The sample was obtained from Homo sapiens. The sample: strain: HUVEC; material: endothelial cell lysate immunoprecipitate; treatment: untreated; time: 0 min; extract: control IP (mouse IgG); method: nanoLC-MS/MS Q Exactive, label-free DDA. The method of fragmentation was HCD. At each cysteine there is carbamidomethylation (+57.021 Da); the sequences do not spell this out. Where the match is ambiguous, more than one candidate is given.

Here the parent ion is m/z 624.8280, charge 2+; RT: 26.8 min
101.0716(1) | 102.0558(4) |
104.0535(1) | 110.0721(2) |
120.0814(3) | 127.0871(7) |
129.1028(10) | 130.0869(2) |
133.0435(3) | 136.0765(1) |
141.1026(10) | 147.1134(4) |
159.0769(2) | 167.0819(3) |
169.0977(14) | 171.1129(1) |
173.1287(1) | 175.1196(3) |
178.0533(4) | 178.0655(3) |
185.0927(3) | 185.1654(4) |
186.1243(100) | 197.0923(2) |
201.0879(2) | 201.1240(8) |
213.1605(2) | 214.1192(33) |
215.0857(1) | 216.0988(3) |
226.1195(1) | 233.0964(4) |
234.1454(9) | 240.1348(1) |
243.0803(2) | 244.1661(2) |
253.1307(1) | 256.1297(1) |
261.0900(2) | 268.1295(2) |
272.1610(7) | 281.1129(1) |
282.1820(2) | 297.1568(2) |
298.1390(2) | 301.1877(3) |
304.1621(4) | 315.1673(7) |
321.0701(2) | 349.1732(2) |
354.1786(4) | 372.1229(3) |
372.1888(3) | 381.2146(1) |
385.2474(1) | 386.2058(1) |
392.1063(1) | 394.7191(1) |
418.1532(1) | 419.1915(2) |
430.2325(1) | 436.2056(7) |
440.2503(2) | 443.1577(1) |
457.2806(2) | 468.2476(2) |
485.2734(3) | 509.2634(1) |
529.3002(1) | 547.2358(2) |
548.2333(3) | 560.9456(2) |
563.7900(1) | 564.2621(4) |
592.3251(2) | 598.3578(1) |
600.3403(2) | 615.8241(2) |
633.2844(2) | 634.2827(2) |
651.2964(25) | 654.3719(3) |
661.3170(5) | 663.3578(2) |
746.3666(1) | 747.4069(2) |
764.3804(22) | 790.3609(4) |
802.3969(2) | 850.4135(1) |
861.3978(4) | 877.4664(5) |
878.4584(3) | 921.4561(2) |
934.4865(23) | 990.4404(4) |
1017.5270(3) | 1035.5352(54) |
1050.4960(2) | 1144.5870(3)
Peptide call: NVTGLLSQSDSK
How sure: confident, 99%
Other contenders: nothing close
Mods: none | Elemental formula: C51H89N15O21 | Intensity explained: 69% | Backbone bonds with an ion: 10 of 11 | Source protein: Myosin-9 (MYH9, P35579) | Protein's organism: Homo sapiens | Order not fixed by the main ion series: N1-V2
Peak annotations: imm(Q) 101.0716, y1-H2O 129.1028, y1-NH3 130.0869, y1 147.1134, internal-TG 159.0769, internal-GL 171.1129, internal-VT-CO 173.1287, a2 186.1243, b2-NH3 197.0923, internal-VT 201.1240, b2 214.1192, internal-SQ 216.0988, y2 234.1454, internal-TGL 272.1610, b3-H2O 297.1568, b3-NH3 298.1390, b3 315.1673, y3 349.1732, b4-H2O 354.1786, b4 372.1888, internal-TGLL 385.2474, y8-H2O²⁺ 430.2325, y4 436.2056, a5 457.2806, b5-NH3 468.2476, b5 485.2734, y10-H2O²⁺ 509.2634, y5-NH3 547.2358, y5 564.2621, b6 598.3578, precursor-H2O²⁺ 615.8241, y6-H2O 633.2844, y6 651.2964, y7-H2O 746.3666, y7 764.3804, y8 877.4664, y9 934.4865, y10-H2O 1017.5270, y10 1035.5352